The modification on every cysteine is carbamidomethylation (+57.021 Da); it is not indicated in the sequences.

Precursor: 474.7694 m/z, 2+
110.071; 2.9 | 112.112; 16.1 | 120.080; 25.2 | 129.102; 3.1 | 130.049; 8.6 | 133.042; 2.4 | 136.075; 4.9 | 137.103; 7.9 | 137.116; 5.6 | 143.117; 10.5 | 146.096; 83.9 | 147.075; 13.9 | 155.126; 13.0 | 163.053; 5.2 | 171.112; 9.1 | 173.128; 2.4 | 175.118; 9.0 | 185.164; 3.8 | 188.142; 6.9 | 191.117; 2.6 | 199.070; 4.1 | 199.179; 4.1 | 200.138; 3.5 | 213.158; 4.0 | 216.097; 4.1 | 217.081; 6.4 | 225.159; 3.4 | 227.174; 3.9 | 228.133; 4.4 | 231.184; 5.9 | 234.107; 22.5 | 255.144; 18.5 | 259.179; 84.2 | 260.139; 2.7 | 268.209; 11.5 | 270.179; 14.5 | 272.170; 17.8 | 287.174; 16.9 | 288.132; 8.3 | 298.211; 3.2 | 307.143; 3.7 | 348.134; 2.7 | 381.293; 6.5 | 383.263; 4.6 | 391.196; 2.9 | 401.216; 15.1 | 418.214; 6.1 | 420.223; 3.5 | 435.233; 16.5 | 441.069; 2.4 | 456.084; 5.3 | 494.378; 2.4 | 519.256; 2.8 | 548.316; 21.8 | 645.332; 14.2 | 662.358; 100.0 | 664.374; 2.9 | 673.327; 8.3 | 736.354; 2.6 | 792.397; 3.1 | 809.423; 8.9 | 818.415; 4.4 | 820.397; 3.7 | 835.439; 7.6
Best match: [+26.0157]-IFNLYPR (0.85)
Mods: an acetaldehyde adduct on the N-terminus | Monoisotopic mass: 947.5229 Da | Matched intensity: 52% | Backbone bonds with an ion: 6 of 6 | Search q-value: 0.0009 | Order not shown by the fragments: none
Explained peaks: {"y1": 175.12, "y2": 272.17, "y3": 435.23, "y4": 548.32, "y5": 662.36, "y6": 809.42, "b2": 287.17, "b3": 401.22, "y2-NH3": 255.14, "y5-NH3": 645.33, "y6-NH3": 792.40, "a1": 112.11, "a2": 259.18, "int NL-CO": 200.14, "int NL": 228.13, "int NLY": 391.20, "immonium F": 120.08, "immonium Y": 136.08}

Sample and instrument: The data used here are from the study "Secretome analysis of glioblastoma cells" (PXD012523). Source species: Homo sapiens. Sample conditions: strain: LN308 glioblastoma cell line; material: conditioned medium (secretome); medium: serum-free DMEM; extract: ethanol-precipitated proteins, tryptic digest. The protease used was trypsin. Instrument | Q Exactive.